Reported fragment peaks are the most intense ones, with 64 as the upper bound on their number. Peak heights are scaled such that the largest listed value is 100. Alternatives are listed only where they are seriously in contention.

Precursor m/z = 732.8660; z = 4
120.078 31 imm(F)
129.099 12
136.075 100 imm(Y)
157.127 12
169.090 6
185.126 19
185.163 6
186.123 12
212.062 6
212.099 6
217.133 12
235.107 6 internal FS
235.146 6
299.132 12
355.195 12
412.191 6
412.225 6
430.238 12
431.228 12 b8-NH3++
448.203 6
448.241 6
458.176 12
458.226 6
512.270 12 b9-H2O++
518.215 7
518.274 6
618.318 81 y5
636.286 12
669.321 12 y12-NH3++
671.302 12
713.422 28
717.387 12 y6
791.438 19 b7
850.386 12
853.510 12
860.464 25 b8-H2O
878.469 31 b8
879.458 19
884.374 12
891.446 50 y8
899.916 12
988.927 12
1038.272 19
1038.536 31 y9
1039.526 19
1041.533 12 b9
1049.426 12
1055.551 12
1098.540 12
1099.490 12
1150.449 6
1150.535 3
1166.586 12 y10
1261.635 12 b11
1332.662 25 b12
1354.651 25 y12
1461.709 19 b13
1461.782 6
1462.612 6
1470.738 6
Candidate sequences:
#1 VVLHDNLSYYGAELSTQFSSVSNELR [90%]
Modifications: none; Calculated mass: 2927.4301 Da; Mass error: +1.6 ppm

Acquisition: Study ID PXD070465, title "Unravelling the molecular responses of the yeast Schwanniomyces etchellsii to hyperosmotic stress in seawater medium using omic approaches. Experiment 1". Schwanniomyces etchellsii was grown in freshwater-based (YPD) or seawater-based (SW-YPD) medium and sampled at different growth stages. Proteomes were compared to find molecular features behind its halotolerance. Recorded for this sample: organism: Schwanniomyces etchellsii; strain: CECT 11406; material: yeast cells. Cleaved with trypsin. Data acquired on TripleTOF 6600+.